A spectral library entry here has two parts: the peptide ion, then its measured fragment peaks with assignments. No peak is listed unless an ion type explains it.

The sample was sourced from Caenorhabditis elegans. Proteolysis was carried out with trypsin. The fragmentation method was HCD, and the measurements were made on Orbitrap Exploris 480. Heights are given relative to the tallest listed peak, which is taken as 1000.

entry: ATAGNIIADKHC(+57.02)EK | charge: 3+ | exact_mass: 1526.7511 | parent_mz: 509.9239
129.102   708 "y1-H2O"
145.096   1000 "a2"
147.112   322 "y1"
155.082   387 "b2-H2O"
173.091   648 "b2"
226.118   223 "b3-H2O"
243.107   479 "internal-AGN"
258.142   135 "y2-H2O"
356.194   183 "internal-AGNI"
500.741   408 "y8++"
557.292   257 "y9++"
573.244   215 "y4"
614.311   150 "y10++"
642.820   796 "y11++"
678.339   845 "y12++"
701.330   261 "y5"
816.357   148 "y6"
887.402   810 "y7"
1000.487   513 "y8"
END
Match confidence: 0.99

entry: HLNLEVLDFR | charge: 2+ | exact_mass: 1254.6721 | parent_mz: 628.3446
120.080   242 "imm(F)"
175.118   138 "y1"
223.154   606 "a2"
228.132   54 "internal-LN"
251.149   699 "b2"
305.160   49 "y2-NH3"
322.186   1000 "y2"
347.181   162 "b3-H2O"
365.192   93 "b3"
450.279   54 "a4"
478.275   72 "b4"
607.316   82 "b5"
619.332   62 "prec-H2O++"
619.829   70 "prec-NH3++"
649.361   97 "y5"
706.386   63 "b6"
778.400   173 "y6"
891.491   185 "y7"
916.490   61 "b8-H2O"
934.496   189 "b8"
1005.531   943 "y8"
1118.611   363 "y9"
END
Match confidence: 0.99

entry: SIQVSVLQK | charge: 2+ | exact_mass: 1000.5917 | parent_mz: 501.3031
129.102   234 "y1-H2O"
130.086   76 "y1-NH3"
147.112   305 "y1"
173.127   1000 "a2"
183.112   52 "b2-H2O"
185.164   63 "internal-VL-CO"
200.139   68 "internal-QV-CO"
201.122   201 "b2"
213.159   28 "internal-VL"
228.133   40 "internal-QV"
242.149   81 "internal-IQ"
244.164   621 "y4++"
257.159   34 "y2-H2O"
258.143   86 "y2-NH3"
275.170   96 "y2"
315.165   33 "internal-QVS"
329.181   110 "b3"
388.255   149 "y3"
392.238   243 "y7-H2O++"
487.319   52 "y4"
574.352   214 "y5"
673.420   237 "y6"
783.467   54 "y7-H2O"
784.451   210 "y7-NH3"
801.478   291 "y7"
END
Match confidence: 0.99